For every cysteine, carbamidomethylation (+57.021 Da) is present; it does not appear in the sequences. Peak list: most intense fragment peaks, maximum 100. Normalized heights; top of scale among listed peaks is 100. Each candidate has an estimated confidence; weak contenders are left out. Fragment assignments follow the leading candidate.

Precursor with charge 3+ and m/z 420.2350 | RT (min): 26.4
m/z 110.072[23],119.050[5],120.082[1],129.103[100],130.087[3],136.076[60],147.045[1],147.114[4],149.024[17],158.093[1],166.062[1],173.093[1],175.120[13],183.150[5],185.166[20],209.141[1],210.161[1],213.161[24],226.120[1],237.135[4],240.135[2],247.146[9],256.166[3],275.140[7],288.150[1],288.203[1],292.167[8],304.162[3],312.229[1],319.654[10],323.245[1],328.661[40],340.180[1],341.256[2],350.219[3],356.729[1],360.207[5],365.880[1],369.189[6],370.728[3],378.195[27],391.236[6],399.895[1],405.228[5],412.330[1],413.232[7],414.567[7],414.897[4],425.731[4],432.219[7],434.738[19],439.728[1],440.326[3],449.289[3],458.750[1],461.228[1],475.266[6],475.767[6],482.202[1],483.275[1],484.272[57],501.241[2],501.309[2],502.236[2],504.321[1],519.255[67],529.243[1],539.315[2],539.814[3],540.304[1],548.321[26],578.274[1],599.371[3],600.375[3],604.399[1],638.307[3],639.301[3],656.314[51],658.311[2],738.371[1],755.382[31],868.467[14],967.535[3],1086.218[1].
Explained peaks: 110.072 Imm-H | 136.076 Imm-Y | 158.093 y1-NH3 | 175.120 y1 | 185.166 int. VL-CO | 209.141 int. VH-CO | 213.161 int. VL | 237.135 int. VH | 275.140 b2-NH3 | 292.167 b2 | 304.162 y2 | 312.229 int. VLV | 319.654 y5-H2O++ | 328.661 y5++ | 341.256 int. KVL | 350.219 int. LVH | 365.880 y9+++ | 369.189 y6-H2O++ | 370.728 b6++ | 378.195 y6++ | 391.236 b3 | 425.731 y7-H2O++ | 432.219 y3 | 434.738 y7++ | 440.326 int. KVLV | 449.289 int. VLVH | 475.266 y8-H2O++ | 475.767 y8-H2O++ iso1 | 482.202 int. HSQE | 484.272 y8++ | 501.241 y4-H2O | 504.321 b4 | 519.255 y4 | 539.315 y9-H2O++ | 548.321 y9++ | 638.307 y5-H2O | 656.314 y5 | 755.382 y6 | 868.467 y7 | 967.535 y8
Matches:
* YKVLVHSQER - 0.99
Modified residues: none | Formula: C56H91N17O16 | Theoretical neutral mass: 1257.6830 Da | Explained intensity: 72% | Bonds covered: 9 of 9 | Observed mass: 1257.683 Da | Residues whose order the peaks leave open: none

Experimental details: Biological source: Homo sapiens. Dissociation method: HCD.